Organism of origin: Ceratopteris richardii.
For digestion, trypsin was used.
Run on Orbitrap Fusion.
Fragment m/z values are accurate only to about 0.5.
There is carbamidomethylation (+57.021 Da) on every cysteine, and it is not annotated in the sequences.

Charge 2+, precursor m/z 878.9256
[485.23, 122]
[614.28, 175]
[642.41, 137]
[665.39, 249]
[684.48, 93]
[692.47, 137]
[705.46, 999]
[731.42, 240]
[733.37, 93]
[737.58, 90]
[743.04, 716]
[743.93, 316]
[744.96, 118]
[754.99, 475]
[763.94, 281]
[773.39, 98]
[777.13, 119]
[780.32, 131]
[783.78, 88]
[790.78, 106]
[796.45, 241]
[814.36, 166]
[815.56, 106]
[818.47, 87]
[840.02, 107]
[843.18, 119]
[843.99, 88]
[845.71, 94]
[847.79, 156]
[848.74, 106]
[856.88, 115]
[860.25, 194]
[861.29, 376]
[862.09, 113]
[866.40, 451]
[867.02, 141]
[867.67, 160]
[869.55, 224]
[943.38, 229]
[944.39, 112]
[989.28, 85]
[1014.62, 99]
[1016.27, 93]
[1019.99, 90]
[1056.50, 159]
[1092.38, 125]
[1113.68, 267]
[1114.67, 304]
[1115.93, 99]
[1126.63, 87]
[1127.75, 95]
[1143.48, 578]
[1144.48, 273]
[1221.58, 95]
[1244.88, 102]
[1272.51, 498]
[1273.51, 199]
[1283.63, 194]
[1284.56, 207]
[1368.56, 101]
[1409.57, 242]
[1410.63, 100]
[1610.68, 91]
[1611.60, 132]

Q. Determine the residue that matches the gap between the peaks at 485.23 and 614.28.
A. Between the peaks lies a gap of 129.05, matching glutamate (E), for which the residue mass is 129.04.

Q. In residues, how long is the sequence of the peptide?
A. The peptide has 14 residues.

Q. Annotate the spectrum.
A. y5 = 665.39, y6 +D = 780.32, y7 +Y = 943.38, y8 +I = 1056.50, y9 +S = 1143.48, y10 +E = 1272.51, y11 +H = 1409.57, y11++ = 705.46, y12++ +V = 754.99, b4 = 485.23, b5 +E = 614.28, b7 +SI = 814.36, b9 +YD = 1092.38, b10 +E = 1221.58, b11 +F = 1368.56, b13 +LE = 1610.68, y7 M+1 = 944.39, y9 M+1 = 1144.48, y10 M+1 = 1273.51, y11 M+1 = 1410.63

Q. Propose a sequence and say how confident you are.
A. TFVHESIYDEFLEK
Certainty: very high

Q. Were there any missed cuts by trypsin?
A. Zero.

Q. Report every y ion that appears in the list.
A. y5, y6, y7, y8, y9, y10, y11 and y12.